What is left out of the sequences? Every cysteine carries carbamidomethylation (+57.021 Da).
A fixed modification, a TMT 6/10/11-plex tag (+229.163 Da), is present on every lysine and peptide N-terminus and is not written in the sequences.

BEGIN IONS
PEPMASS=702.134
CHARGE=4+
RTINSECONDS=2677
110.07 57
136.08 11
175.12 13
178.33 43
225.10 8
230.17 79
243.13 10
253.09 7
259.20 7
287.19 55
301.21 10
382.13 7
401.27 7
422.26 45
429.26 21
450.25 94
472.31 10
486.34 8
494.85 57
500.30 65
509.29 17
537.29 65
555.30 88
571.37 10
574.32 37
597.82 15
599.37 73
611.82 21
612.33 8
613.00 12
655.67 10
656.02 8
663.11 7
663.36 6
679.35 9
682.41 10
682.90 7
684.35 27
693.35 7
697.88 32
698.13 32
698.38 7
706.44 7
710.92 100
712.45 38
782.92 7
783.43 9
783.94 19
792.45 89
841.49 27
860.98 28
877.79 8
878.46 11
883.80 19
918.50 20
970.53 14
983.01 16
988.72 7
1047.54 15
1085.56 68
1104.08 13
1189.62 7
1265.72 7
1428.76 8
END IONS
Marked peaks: 110.07 [immonium H], 136.08 [immonium Y], 175.12 [y1], 225.10 [int(DH-CO)], 230.17 [intact tag], 243.13 [int(LE)], 253.09 [int(DH)], 301.21 [b1], 382.13 [int(EDH)], 401.27 [a2], 429.26 [b2], 472.31 [a3], 486.34 [y4-NH3^2], 494.85 [y4^2], 500.30 [b3], 571.37 [a4], 574.32 [y10^3], 599.37 [b4], 611.82 [b9^2], 655.67 [y12^3], 682.41 [y7^2], 693.35 [b10^2], 697.88 [p-NH3^4], 698.13 [p-NH3^4+i], 698.38 [p-NH3^4+2i], 710.92 [y8^2], 712.45 [b5], 783.94 [y9-NH3^2], 792.45 [y9^2], 841.49 [b6], 860.98 [y10^2], 918.50 [y11^2], 970.53 [b7], 983.01 [y12^2], 1047.54 [y13^2], 1085.56 [b8], 1104.08 [y14^2]
Candidate: AQAVLEEDHYGMEDVKKR
Certainty: 99%
Mods: only the fixed ones
Calculated monoisotopic mass: 2804.5099 Da
Intensity explained: 64%
Protein: Lon protease homolog, mitochondrial (LONP1, P36776)
Location: 483-500
Measured neutral mass: 2804.507 Da
Order not shown by the fragments: M12-D14, V15-K17

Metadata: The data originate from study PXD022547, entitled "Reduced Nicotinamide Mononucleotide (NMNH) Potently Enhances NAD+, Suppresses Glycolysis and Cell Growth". Sample organism: Homo sapiens. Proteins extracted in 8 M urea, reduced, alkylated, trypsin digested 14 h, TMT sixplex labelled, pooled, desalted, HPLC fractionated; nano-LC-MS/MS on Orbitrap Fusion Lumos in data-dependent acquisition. Digest: trypsin. The instrument in this experiment was Orbitrap Fusion Lumos; ions were fragmented by HCD.